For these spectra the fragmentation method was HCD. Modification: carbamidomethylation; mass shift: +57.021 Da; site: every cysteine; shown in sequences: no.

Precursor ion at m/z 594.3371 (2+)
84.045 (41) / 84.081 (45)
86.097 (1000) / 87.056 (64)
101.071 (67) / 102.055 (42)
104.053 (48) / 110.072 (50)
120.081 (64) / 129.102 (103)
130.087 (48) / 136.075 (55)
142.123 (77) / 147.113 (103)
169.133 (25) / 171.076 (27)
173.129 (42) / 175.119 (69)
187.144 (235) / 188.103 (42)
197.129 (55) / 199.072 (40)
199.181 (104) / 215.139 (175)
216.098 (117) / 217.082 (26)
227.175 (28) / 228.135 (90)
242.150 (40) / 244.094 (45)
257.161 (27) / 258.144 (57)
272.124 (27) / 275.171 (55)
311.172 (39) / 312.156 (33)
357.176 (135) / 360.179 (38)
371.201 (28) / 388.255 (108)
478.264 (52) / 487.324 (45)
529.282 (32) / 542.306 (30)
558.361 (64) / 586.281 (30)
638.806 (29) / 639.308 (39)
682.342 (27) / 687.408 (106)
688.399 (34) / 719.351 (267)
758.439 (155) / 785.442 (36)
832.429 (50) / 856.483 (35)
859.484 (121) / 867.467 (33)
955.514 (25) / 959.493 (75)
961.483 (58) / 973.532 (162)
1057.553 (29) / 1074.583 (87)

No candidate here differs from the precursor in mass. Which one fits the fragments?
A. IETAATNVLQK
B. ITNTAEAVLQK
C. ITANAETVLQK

ITNTAEAVLQK, option B. A count of matched b and y ions gives 5 for A, 11 for B and 7 for C.

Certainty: confident, 99%
Fragment matches:
mz,ion
84.045,immonium E-H2O
84.081,immonium K-NH3
86.097,immonium L/I
87.056,immonium N
101.071,immonium Q
102.055,immonium E
129.102,y1-H2O
130.087,y1-NH3
147.113,y1
187.144,a2
188.103,internal TN-CO
197.129,b2-H2O
215.139,b2
216.098,internal TN
242.150,internal LQ
257.161,y2-H2O
258.144,y2-NH3
272.124,internal AEA
275.171,y2
311.172,b3-H2O
312.156,b3-NH3
388.255,y3
478.264,y9-H2O++
487.324,y4
529.282,y10-NH3++
558.361,y5
687.408,y6
758.439,y7
859.484,y8
955.514,y9-H2O
973.532,y9
1057.553,y10-NH3
1074.583,y10